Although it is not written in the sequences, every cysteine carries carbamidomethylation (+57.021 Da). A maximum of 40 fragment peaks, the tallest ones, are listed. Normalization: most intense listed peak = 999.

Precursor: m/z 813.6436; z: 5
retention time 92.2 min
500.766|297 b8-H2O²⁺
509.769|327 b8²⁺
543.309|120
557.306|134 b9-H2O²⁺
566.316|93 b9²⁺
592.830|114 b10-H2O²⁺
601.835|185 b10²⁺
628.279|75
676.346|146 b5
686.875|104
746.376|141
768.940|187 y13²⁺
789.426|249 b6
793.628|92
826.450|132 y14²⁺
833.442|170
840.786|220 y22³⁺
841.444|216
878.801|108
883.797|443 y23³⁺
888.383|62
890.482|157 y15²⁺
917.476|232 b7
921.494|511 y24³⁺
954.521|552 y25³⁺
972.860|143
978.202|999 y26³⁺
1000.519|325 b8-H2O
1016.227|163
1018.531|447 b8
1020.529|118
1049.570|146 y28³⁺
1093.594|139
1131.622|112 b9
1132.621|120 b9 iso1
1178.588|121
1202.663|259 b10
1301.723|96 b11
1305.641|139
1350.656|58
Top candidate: DYQRLLQTIAVLEAQRSQAVQDLESLGRHQREALK selected as M+1 (85%)
PTMs: none | Chemical formula: C174H292N56O56 | Bonds covered: 12 of 34 | Protein: ZZ-type zinc finger-containing protein 3 (ZZZ3, Q8IYH5) | Location: 502-536

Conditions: The origin of the sample is Homo sapiens. The sample: strain: U2OS; treatment: hydroxyurea; time: 2 h; extract: His10-SUMO-2 conjugate purification (denaturing). Protein digestion was performed with trypsin. Fragmentation by HCD.